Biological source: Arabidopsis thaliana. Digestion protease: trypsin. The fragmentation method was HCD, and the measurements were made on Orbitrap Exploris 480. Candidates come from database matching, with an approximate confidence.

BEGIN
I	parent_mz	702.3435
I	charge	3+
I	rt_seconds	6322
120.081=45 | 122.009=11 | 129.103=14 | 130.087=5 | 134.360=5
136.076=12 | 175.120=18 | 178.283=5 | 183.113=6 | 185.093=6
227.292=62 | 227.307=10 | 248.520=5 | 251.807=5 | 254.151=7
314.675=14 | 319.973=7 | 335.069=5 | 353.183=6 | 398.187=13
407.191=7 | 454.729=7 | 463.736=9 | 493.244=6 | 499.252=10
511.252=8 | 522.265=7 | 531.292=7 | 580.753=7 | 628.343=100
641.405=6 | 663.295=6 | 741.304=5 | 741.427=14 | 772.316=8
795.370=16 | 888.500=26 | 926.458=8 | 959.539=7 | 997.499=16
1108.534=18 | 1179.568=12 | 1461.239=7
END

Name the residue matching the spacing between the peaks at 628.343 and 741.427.
The spacing of 113.084 matches leucine or isoleucine (L/I), whose residue mass is 113.084.

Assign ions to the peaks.
immonium F (120.081) | y1 (175.120) | b2 (185.093) | a3 (254.151) | y6^2+ (314.675) | b4 (353.183) | b6-H2O (493.244) | b6 (511.252) | y5 (531.292) | y6 (628.343) | y7 (741.427) | b9-H2O (795.370) | y8 (888.500) | b10 (926.458) | y9 (959.539) | b11 (997.499) | y10 (1108.534) | y11 (1179.568)

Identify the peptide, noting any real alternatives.
PSPASASNTLAC(+45.99)AFLPGVAER 99%

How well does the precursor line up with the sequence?
+0.2 ppm, based on a calculated m/z of 702.3433.

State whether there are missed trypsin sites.
No missed sites.